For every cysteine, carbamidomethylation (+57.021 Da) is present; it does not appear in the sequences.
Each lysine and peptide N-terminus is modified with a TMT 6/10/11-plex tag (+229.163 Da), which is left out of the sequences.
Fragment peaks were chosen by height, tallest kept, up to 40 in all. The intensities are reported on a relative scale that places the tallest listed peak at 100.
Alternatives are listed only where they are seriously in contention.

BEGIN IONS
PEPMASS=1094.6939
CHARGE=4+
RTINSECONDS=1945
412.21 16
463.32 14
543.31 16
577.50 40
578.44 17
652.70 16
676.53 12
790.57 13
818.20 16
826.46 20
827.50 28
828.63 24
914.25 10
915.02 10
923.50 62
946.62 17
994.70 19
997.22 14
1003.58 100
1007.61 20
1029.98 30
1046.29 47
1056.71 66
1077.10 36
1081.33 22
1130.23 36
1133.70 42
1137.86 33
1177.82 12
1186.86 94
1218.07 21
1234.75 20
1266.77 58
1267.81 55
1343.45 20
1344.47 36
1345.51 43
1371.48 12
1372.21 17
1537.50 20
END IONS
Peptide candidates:
* AGHDGDS(ph)DGDS(ph)DDEEGYFICPITDDPSSNQNVNSK (35%)
* AGHDGDSDGDS(ph)DDEEGYFICPITDDPSS(ph)NQNVNSK (5%)
* AGHDGDSDGDSDDEEGYFICPITDDPS(ph)S(ph)NQNVNSK (5%)
* AGHDGDSDGDS(ph)DDEEGYFICPITDDPS(ph)SNQNVNSK (5%)
Precursor neutral mass: 4374.746 Da
Ions assigned, assuming the first: 1186.86 -> b19++, 1056.71 -> b17++, 1266.77 -> b20++, 1046.29 -> b8-H2O+, 577.50 -> y3+, 1130.23 -> b18++, 1137.86 -> b19-H3PO4++, 1081.33 -> b18-H3PO4++, 1537.50 -> b25++, 1007.61 -> b17-H3PO4++, 578.44 -> y3+ isotope, 1372.21 -> y22++, 946.62 -> b15++, 818.20 -> y13++, 463.32 -> y2+, 790.57 -> y5+, 1371.48 -> b22++, 676.53 -> y4+

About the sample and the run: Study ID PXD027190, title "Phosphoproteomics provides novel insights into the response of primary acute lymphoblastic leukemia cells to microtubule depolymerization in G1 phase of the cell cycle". Origin (species): Homo sapiens. Recorded for this sample: strain: ALL-5 primary acute lymphoblastic leukemia cells; material: cells (G1 phase, elutriated); health: acute lymphoblastic leukemia; medium: Iscove's Modified Dulbecco's Medium with supplements; extract: phosphopeptide enriched (TiO2 and Fe-NTA). The protease used was trypsin. The spectra were recorded on Orbitrap Fusion Lumos. MS2 resolution: low (0.5 m/z tolerance).